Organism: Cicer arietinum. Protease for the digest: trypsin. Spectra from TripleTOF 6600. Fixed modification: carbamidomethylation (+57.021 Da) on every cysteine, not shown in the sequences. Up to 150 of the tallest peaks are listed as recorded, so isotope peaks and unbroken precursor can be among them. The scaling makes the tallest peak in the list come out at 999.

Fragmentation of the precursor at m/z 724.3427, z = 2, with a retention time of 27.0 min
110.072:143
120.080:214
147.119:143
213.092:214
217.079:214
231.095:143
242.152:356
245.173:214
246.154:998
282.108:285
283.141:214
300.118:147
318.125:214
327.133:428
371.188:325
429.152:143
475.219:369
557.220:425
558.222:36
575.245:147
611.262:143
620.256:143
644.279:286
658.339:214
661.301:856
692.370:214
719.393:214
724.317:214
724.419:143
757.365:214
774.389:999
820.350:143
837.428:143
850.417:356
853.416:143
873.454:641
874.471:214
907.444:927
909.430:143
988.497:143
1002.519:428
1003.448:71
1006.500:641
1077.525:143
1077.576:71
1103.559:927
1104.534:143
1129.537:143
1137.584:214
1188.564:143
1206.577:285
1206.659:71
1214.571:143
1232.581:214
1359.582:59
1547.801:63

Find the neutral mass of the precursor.
1446.671 Da, i.e. (m/z − 1.00728) × 2.

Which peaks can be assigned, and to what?
246.154 -> y2 +AR | 475.219 -> y4 +ND | 661.301 -> y5 +W | 774.389 -> y6 +L | 873.454 -> y7 +V | 1002.519 -> y8 +E | 1103.559 -> y9 +T | 1232.581 -> y10 +E | 644.279 -> y5-NH3 | 757.365 -> y6-NH3 | 1214.571 -> y10-H2O | 327.133 -> b4-H2O | 557.220 -> b6-H2O | 217.079 -> internal SE | 231.095 -> internal ET | 558.222 -> b6-H2O iso1

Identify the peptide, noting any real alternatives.
AGSETEVLWNDAR (near certain)

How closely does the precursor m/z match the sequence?
Calculation gives m/z 724.3442, hence an error of -2.1 ppm.

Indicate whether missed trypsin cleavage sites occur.
No missed cleavages.

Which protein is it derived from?
Eukaryotic translation initiation factor 3 subunit B (LOC101495139, A0A3Q7K746), residues 189 to 201.